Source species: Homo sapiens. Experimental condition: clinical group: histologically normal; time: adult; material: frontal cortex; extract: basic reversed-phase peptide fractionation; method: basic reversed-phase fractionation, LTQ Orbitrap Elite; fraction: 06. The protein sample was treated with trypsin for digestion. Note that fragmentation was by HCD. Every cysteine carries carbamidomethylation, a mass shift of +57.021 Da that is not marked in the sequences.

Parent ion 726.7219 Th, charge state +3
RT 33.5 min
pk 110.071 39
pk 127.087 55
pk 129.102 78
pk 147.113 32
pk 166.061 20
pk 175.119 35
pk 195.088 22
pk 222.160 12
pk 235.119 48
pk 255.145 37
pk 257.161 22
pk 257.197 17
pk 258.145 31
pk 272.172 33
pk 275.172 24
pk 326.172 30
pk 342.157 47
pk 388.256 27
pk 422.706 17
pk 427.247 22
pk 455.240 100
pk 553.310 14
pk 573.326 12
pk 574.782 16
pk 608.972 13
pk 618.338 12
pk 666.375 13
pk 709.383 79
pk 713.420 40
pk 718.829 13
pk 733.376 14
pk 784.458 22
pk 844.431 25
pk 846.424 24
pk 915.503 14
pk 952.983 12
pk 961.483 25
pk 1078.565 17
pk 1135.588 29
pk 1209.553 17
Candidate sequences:
- KKPHASVGTHGYMAPEVLQK (almost certain)
Calculated mass: 2177.1415 Da; Error: +1.1 ppm; Order taken from the database: A5-H10, P15-E16
Peak identities: b2²⁺ (129.10); internal PH (235.12); y6 (713.42); imm. H (110.07); y1 (147.11); y2-NH3 (258.15); internal PEV (326.17); y10 (1135.59); y3 (388.26); y18²⁺ (961.48); y16²⁺ (844.43); b16²⁺ (846.42); y2 (275.17); y7 (784.46); internal HG (195.09); y2-H2O (257.16); b2 (257.20); y9 (1078.57); b14²⁺ (733.38); y8 (915.50); y17³⁺ (608.97); y18-NH3²⁺ (952.98)